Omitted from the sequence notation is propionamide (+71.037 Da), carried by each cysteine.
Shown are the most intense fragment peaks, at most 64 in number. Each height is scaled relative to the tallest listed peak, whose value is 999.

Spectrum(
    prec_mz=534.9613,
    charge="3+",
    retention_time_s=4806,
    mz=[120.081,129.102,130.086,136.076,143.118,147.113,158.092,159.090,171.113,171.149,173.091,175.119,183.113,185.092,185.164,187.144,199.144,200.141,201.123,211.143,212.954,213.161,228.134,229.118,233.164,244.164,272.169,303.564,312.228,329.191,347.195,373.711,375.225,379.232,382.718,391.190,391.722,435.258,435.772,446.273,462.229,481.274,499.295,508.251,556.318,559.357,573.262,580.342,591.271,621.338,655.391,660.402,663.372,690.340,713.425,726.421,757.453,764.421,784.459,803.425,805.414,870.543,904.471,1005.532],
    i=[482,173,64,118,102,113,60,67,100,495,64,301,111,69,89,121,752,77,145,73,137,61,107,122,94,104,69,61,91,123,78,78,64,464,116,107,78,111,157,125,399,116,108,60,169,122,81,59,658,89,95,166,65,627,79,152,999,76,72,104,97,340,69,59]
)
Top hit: QVVTAVTTLVEASER
Probability correct: 99%
Other contenders: none
Modifications: none
Chemical formula: C68H119N19O25
Bond coverage: 8 of 14
From protein: Epiplakin 1 (EPPK1, A0A3Q1LMV9)
Species: Bos taurus
Precursor neutral mass: 1601.862 Da
Assignments:
- 175.119: y1
- 391.190: y3
- 462.229: y4
- 591.271: y5
- 690.340: y6
- 803.425: y7
- 904.471: y8
- 228.134: b2
- 158.092: y1-NH3
- 573.262: y5-H2O
- 481.274: b5-H2O
- 580.342: b6-H2O
- 200.141: a2

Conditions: Organism of origin: Bos taurus. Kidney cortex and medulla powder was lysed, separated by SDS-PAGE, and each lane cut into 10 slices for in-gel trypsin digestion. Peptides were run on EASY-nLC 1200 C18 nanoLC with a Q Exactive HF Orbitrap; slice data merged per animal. Conditions of this sample: strain: German Holstein; material: kidney cortex and medulla; medium: total mixed ration, 15% crude protein. Enzymatic digestion was performed using trypsin. Measured on Q Exactive HF.